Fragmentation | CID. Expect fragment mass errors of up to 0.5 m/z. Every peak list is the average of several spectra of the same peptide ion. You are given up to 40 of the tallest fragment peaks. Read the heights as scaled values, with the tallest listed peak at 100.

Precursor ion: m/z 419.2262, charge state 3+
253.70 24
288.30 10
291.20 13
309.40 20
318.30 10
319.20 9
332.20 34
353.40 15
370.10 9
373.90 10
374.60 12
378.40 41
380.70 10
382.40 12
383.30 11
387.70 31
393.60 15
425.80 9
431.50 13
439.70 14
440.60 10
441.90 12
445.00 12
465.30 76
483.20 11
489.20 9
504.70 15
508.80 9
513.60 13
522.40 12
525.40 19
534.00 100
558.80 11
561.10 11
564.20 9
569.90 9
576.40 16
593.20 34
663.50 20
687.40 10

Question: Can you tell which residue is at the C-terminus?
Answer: K, that is, lysine.

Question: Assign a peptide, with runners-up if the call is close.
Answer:
* VIHAIEQSSGSK, probability 99%

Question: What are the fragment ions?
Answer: 291.20 is y3; 332.20 is b6++; 378.40 is y4; 439.70 is b8++; 465.30 is y5; 522.40 is y10++; 593.20 is y6; 663.50 is b6

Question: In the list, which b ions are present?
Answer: b6 and b8.